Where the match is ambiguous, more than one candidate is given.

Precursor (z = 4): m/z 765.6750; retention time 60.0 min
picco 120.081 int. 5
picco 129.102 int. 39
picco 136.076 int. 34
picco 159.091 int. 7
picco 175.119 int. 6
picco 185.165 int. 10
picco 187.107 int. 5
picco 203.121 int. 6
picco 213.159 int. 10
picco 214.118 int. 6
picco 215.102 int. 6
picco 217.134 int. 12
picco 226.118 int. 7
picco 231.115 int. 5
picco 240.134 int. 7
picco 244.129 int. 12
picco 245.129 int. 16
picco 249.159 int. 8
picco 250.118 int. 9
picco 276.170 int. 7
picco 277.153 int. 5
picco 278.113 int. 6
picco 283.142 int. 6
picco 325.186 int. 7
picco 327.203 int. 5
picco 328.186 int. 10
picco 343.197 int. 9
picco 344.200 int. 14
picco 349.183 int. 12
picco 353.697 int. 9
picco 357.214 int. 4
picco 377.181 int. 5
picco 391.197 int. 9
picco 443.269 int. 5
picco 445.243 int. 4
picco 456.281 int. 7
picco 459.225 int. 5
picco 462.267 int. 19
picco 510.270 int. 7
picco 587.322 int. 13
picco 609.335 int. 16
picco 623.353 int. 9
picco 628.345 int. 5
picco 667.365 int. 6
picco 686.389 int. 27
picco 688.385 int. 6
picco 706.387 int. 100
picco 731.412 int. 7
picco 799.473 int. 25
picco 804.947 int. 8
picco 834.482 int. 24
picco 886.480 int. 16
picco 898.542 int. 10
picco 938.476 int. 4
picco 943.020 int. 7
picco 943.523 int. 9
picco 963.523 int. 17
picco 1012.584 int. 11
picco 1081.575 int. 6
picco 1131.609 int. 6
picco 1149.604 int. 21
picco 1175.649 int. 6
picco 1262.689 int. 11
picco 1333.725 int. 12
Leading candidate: KDVLMVLVNYIYFKALWEKPFISSR (confidence 99%)
Modifications: none
Molecular formula: C148H227N33O35S
Error: -0.3 ppm
Matched intensity: 87%
Backbone bonds with an ion: 22 of 24
Protein: Kallistatin (SERPINA4, P29622)
Residues: 203-227
Species: Homo sapiens
Annotation:
m/z 175.119: y1 +R
m/z 349.183: y3 +SS
m/z 462.267: y4 +I
m/z 609.335: y5 +F
m/z 706.387: y6 +P
m/z 353.697: y6++
m/z 834.482: y7 +K
m/z 963.523: y8 +E
m/z 1149.604: y9 +W
m/z 1262.689: y10 +L
m/z 1333.725: y11 +A
m/z 667.365: y11++
m/z 445.243: y11+++
m/z 731.412: y12++ +K
m/z 804.947: y13++ +F
m/z 886.480: y14++ +Y
m/z 943.020: y15++ +I
m/z 1081.575: y17++ +NY
m/z 244.129: b2 +KD
m/z 343.197: b3 +V
m/z 456.281: b4 +L
m/z 587.322: b5 +M
m/z 686.389: b6 +V
m/z 799.473: b7 +L
m/z 898.542: b8 +V
m/z 1012.584: b9 +N
m/z 1175.649: b10 +Y
m/z 226.118: b2-H2O
m/z 325.186: b3-H2O
m/z 185.165: internal VL-CO
m/z 187.107: internal DV-CO
m/z 203.121: internal MV-CO
m/z 213.159: internal VL
m/z 214.118: internal VN
m/z 215.102: internal DV
m/z 231.115: internal MV
m/z 245.129: internal LM
m/z 249.159: internal YI-CO
m/z 250.118: internal NY-CO
m/z 276.170: internal FK
m/z 277.153: internal YI
m/z 278.113: internal NY
m/z 327.203: internal LVN
m/z 328.186: internal DVL
m/z 344.200: internal VLM
m/z 377.181: internal VNY
m/z 391.197: internal NYI
m/z 443.269: internal VLMV
m/z 459.225: internal DVLM
m/z 510.270: internal YFKA
m/z 120.081: imm. F
m/z 136.076: imm. Y
m/z 159.091: imm. W
m/z 943.523: y15++ M+1

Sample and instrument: The sample was sourced from Homo sapiens. Proteins were subjected to digestion with trypsin. Fragmentation | HCD.